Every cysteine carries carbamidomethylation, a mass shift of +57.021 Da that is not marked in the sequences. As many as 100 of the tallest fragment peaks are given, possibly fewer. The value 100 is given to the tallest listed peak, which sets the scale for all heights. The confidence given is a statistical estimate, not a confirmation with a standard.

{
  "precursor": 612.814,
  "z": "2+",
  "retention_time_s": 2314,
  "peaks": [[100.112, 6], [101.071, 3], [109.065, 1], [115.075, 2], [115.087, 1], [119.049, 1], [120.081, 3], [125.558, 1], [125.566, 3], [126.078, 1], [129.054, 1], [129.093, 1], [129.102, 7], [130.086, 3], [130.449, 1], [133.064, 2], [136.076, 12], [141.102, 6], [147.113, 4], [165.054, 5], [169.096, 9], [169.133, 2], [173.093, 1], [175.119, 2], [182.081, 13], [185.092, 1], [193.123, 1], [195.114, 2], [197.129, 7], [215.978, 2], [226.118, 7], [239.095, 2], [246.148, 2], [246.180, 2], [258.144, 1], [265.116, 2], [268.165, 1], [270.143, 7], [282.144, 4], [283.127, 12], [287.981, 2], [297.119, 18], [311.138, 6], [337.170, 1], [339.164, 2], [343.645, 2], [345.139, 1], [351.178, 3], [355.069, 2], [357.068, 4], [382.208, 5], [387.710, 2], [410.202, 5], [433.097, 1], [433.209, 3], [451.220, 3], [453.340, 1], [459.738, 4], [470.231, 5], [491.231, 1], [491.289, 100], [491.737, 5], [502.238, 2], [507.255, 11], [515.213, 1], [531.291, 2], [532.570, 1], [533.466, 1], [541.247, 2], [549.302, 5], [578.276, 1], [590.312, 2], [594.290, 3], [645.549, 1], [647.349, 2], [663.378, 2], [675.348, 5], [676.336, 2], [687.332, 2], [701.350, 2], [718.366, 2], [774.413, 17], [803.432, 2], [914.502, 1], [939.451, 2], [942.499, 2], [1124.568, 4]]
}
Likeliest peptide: VPAPPSPQPATY, almost certain
Bond coverage: 6 of 11
Termini: one end was not made by the enzyme
Ions assigned: 101.07 is Imm-Q | 136.08 is Imm-Y | 169.13 is a(2) | 182.08 is y(1) | 197.13 is b(2) | 265.12 is y(2)-H2O | 268.17 is b(3) | 270.14 is internal PAT | 282.14 is internal PPS | 283.13 is y(2) | 410.20 is internal PSPQ | 433.21 is y(4)-H2O | 451.22 is y(4) | 507.26 is internal PPSPQ | 531.29 is b(6)-H2O | 549.30 is b(6) | 676.34 is y(6) | 774.41 is b(8) | 914.50 is a(10) | 939.45 is y(9)-H2O | 942.50 is b(10)

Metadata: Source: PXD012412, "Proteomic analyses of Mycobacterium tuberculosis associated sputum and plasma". Species in the dataset: Mycobacterium tuberculosis and Homo sapiens. Experimental condition: material: blood plasma; extract: FASP tryptic digest. Protein digestion was performed with trypsin. How were the spectra acquired? On Q Exactive, using HCD.